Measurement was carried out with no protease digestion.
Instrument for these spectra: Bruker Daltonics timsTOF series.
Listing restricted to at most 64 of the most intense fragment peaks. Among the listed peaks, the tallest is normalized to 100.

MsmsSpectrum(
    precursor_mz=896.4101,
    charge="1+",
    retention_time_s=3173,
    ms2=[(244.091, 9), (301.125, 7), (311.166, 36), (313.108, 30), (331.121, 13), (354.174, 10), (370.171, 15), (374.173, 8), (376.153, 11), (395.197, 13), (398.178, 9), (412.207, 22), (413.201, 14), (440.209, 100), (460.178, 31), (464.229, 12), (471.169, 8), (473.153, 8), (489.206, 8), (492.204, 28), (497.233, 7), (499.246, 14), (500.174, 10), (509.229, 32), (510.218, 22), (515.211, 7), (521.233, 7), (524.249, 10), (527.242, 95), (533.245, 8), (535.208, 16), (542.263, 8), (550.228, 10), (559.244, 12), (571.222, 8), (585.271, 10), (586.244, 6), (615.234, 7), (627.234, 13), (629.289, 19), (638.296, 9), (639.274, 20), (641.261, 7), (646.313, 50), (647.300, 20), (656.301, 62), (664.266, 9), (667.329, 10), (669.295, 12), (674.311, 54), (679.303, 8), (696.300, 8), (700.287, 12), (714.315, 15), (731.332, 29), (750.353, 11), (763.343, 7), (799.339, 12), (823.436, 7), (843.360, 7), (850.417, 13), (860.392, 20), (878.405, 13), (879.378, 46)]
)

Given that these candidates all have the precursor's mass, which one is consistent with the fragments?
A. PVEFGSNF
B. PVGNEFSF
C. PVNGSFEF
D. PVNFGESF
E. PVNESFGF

E, which is PVNESFGF. b and y ion matches: 3 for A, 4 for B, 5 for C, 5 for D and 9 for E.

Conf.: confident
What each peak is: [(244.091, "NE internal"), (311.166, "b3"), (313.108, "NES-H2O internal"), (331.121, "NES internal"), (370.171, "y3"), (440.209, "b4"), (499.246, "a5"), (509.229, "b5-H2O"), (510.218, "b5-NH3"), (527.242, "b5"), (586.244, "y5"), (646.313, "a6"), (656.301, "b6-H2O"), (674.311, "b6"), (700.287, "y6"), (714.315, "b7-NH3"), (731.332, "b7"), (799.339, "y7"), (878.405, "prec-H2O"), (879.378, "prec-NH3")]